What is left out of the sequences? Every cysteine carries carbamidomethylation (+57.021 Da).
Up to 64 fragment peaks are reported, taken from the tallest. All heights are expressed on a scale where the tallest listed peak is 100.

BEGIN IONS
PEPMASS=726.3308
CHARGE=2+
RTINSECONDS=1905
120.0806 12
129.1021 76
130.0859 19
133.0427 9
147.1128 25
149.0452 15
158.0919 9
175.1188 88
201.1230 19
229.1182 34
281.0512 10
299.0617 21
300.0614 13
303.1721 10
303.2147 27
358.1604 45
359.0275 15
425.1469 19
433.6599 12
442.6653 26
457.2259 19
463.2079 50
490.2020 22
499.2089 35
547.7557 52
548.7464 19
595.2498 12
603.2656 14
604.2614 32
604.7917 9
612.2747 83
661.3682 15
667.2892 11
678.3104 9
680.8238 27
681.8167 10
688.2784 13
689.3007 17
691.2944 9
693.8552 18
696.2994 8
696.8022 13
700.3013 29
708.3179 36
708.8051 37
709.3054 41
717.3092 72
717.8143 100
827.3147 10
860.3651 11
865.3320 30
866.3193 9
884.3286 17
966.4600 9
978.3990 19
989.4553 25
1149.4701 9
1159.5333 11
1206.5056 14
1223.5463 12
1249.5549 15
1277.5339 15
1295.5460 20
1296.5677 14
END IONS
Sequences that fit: unknown

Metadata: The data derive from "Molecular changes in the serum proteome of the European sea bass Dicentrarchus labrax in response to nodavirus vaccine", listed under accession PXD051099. Sample organism: Dicentrarchus labrax. Recorded for this sample: material: blood serum. Proteins were proteolysed with trypsin. Acquired on Orbitrap Exploris 480.